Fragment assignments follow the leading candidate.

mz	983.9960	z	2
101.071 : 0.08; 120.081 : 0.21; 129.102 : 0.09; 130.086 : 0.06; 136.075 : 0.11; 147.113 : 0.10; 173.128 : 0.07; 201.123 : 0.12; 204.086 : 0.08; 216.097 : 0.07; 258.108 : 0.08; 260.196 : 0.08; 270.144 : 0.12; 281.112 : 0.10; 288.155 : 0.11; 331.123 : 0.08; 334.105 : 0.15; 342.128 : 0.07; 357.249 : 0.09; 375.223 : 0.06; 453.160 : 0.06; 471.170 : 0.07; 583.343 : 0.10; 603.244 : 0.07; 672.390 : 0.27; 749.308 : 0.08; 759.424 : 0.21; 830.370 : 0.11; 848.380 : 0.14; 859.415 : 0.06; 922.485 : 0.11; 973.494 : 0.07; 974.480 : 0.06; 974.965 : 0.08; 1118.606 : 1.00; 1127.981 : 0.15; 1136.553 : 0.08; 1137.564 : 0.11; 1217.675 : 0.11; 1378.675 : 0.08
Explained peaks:
ion	m/z
y1 +K	147.113
y2 +L	260.196
y3 +D	375.223
y6 +PSI	672.390
y7 +S	759.424
y8 +Y	922.485
y10 +PV	1118.606
y11 +V	1217.675
b2 +SL	201.123
b3 +S	288.155
b7	749.308
b8 +V	848.380
y1-H2O	129.102
y1-NH3	130.086
b3-H2O	270.144
b6-H2O	603.244
b8-H2O	830.370
a2	173.128
p-H2O 2+	974.480
int(SQ)	216.097
int(DSQ)	331.123
int(SMD)	334.105
immonium Q	101.071
immonium Y	136.075
Candidate peptides:
* SLSMDSQVPVYSPSIDLK selected as M+1 - probable, 90%
Monoisotopic mass: 1964.9765 Da
Share of listed intensity explained: 70%
Bond coverage: 10 of 17
Source protein: Zinc finger and BTB domain-containing protein 21 (ZBTB21, Q9ULJ3)
Residues: 343-360
Precursor neutral mass: 1965.977 Da (M+1 peak)
Stretches of unproven order: S1-L2, M4-Q7, P9-V10, P13-I15

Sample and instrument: The specimen is from Homo sapiens. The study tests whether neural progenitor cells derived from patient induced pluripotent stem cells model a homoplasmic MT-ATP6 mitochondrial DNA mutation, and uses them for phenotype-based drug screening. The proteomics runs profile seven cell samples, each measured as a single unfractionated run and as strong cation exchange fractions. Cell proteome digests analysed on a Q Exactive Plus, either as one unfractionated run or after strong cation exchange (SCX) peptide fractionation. Recorded for this sample: method: strong cation exchange fractionation; extract: strong cation exchange peptide fraction; fraction: SCX fraction 3. Digestion of the proteins employed trypsin. The peptide ions were fragmented by HCD.